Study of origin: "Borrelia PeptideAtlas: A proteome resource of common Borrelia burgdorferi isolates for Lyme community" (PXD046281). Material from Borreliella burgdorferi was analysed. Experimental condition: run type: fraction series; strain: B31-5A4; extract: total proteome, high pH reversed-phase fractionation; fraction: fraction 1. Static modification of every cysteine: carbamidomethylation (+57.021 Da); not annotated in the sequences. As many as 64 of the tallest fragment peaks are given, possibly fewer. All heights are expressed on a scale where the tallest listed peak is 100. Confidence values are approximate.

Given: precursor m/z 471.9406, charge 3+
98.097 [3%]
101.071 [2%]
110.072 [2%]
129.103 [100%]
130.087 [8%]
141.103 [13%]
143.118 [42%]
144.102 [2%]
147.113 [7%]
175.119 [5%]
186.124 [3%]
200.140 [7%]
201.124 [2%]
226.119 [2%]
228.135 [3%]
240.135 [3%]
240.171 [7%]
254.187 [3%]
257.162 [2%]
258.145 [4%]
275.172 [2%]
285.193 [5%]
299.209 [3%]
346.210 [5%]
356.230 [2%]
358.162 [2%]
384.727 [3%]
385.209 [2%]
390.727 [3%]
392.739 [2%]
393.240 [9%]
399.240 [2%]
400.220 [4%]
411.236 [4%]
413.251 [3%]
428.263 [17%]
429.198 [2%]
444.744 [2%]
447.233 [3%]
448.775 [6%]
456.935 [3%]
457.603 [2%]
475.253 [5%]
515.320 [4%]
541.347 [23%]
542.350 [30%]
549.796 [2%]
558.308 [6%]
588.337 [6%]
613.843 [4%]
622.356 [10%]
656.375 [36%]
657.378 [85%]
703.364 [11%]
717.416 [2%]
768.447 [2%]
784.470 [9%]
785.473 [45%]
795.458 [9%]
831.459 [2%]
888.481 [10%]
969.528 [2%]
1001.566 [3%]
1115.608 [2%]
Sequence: none found
Neutral mass: 1412.800 Da